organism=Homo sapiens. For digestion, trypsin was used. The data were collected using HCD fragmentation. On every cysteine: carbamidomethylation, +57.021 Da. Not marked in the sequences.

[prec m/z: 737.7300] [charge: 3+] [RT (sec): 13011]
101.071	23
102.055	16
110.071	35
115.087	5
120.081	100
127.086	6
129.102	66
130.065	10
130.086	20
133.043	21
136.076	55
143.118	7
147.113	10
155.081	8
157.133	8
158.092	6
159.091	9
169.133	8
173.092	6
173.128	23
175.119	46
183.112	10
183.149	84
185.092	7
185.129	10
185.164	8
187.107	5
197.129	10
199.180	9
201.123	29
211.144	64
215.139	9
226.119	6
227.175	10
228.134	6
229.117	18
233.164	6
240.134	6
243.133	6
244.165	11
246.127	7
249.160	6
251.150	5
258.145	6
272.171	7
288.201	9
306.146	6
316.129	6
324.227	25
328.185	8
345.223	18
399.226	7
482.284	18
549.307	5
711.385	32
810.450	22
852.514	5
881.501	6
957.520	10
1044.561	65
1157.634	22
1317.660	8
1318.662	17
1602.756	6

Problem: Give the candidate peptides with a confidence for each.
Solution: GDIPIIVDACISFVTQHGLR (prob. 90%)

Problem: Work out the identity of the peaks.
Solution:
120.081	imm(F)
1044.561	y(9)
175.119	y(1)
110.071	imm(H)
711.385	y(6)
324.227	IPI internal
101.071	imm(Q)
810.450	y(7)
1157.634	y(10)
133.043	imm(C(cam))
345.223	y(3)
482.284	y(4)
957.520	y(8)
288.201	y(2)
1317.660	y(11)
328.185	IVD internal
158.092	y(1)-NH3
258.145	a(3)

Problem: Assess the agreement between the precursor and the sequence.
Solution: With a calculated m/z of 737.7245, the error comes to +7.4 ppm.

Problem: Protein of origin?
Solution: Arf-GAP with Rho-GAP domain, ANK repeat and PH domain-containing protein 3 (ARAP3, Q8WWN8), residues 917 to 936.

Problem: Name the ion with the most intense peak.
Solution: m/z 120.081 is due to imm(F), that is, the immonium ion of phenylalanine.